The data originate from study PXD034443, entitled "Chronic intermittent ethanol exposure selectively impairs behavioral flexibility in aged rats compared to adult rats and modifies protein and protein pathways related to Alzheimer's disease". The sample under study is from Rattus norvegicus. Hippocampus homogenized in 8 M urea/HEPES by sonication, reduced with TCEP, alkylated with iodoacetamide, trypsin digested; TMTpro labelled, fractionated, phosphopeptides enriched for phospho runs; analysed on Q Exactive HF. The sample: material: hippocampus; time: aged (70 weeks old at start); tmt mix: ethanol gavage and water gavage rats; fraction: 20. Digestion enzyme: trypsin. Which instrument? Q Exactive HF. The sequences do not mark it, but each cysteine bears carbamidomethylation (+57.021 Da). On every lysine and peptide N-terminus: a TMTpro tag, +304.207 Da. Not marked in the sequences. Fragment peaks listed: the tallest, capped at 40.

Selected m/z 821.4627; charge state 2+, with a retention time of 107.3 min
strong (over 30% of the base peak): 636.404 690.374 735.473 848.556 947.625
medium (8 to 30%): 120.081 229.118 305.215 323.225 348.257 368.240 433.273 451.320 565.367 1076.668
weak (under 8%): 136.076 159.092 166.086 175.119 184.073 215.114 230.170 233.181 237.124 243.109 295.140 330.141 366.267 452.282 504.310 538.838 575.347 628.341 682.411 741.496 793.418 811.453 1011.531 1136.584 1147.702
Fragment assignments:
166.09  y1
237.12  y2
452.28  b1
565.37  b2
636.40  b3
735.47  b4
848.56  b5
947.63  b6
1076.67  b7
1147.70  b8
229.12  internal VE
243.11  internal GGGA
120.08  imm. F
305.22  cleaved tag
Best match: FLAVIVEASGGGAF - very high, 99%
Chemical formula: C71[13C]7H121N15[15N]2O21
Calculated monoisotopic mass: 1640.9098 Da
Matched intensity: 60%
Bond coverage: 10 of 13
Protein's organism: Rattus norvegicus
Termini: one end was not made by the enzyme
Order not fixed by the main ion series: S9-G12